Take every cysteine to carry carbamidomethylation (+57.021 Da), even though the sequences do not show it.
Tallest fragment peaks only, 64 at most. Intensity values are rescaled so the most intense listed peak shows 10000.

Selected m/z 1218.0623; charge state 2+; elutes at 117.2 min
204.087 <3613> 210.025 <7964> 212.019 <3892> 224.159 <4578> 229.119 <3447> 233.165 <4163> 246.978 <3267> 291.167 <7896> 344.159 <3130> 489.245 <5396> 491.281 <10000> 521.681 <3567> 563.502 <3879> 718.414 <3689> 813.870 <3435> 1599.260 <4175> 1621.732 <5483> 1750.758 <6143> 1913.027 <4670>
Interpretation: LFNNPVEEDDSDINDNISISGK
P(correct): 90%
Chemical formula: C102H159N27O42; Monoisotopic mass: 2434.1136 Da
Fragment matches: 291.167 [y3+] | 491.281 [y5+] | 718.414 [y7+] | 1621.732 [y15+] | 1750.758 [y16+] | 489.245 [b4+] | 233.165 [a2+] | 229.119 [internal VE]

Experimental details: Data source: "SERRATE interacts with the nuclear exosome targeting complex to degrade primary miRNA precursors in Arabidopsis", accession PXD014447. Species of origin: Arabidopsis thaliana. Peptides were generated by digestion with trypsin. The measurements were made on Q Exactive.